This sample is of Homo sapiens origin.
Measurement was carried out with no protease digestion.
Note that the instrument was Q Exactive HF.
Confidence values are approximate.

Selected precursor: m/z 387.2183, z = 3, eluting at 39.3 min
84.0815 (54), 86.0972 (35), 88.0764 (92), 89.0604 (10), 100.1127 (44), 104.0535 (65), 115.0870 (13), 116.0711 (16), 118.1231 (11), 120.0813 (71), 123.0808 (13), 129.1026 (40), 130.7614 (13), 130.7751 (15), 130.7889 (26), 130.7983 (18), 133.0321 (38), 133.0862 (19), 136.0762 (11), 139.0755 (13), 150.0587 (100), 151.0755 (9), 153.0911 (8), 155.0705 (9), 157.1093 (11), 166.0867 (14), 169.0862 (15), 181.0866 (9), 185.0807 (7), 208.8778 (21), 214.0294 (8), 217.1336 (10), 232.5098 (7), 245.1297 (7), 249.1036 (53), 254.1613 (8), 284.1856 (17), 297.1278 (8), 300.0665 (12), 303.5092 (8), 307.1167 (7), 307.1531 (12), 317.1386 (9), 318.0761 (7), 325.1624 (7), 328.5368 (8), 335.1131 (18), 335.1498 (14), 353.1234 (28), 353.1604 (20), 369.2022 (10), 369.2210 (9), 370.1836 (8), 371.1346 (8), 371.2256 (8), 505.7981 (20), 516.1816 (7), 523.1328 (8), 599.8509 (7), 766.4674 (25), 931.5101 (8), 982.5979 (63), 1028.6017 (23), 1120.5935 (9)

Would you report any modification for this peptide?
No modifications to list.

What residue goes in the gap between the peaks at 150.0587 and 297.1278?
A difference of 147.0691 is observed; it matches phenylalanine (F), residue mass 147.0684.

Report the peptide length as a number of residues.
Residue count: 9.

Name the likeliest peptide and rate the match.
RPERVKPFM
Estimated probability: 99%

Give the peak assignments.
| m/z | ion |
|---|---|
| 84.0815 | immonium K-NH3 |
| 104.0535 | immonium M |
| 120.0813 | immonium F |
| 150.0587 | y_1 |
| 254.1613 | b_2 |
| 297.1278 | y_2 |
| 505.7981 | b_8²⁺ |
| 766.4674 | b_6 |

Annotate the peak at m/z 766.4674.
m/z 766.4674 is assigned as b_6, that is, the first 6 residues (RPERVK), charge 1+.